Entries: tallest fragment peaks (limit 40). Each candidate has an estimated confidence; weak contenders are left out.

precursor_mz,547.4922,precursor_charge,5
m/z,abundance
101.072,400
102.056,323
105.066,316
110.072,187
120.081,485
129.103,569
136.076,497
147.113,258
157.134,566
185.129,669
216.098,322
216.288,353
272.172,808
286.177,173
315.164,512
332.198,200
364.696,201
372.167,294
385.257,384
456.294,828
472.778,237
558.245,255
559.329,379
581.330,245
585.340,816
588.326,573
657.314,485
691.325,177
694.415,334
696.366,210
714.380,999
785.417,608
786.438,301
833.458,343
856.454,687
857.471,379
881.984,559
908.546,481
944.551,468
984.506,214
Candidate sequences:
#1 YAHWVVSQPPDMHLKPLMTELLK (prob. 0.90)
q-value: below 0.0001
Order not fixed by the main ion series: Y1-H3, V6-Q8, P10-K15, P16-L22
Annotation: imm Q 101.07 | imm E 102.06 | imm H 110.07 | y1-18 129.10 | imm Y 136.08 | y1 147.11 | int VVS 286.18 | int VSQ 315.16 | b3 372.17 | y8^2 472.78 | b4 558.25 | y15^3 588.33 | b5 657.31 | int PPDMHL 691.33 | y14^2 833.46 | y15^2 881.98 | y8 944.55
Likely interfering peptide: LAFLNVQAAEEALPR [z=3] - b2 185.13 | y2 272.17 | b3 332.20 | y3 385.26 | y4 456.29 | b5 559.33 | y5 585.34 | y6 714.38 | y7 785.42 | y8 856.45 | y9 984.51

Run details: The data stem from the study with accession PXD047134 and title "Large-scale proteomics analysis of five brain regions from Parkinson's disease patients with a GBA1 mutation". Sample species: Homo sapiens. Recorded for this sample: material: brain tissue; clinical group: idiopathic Parkinson's disease. The protease here was trypsin. Instrument used: Q Exactive HF. Fragmentation used: HCD.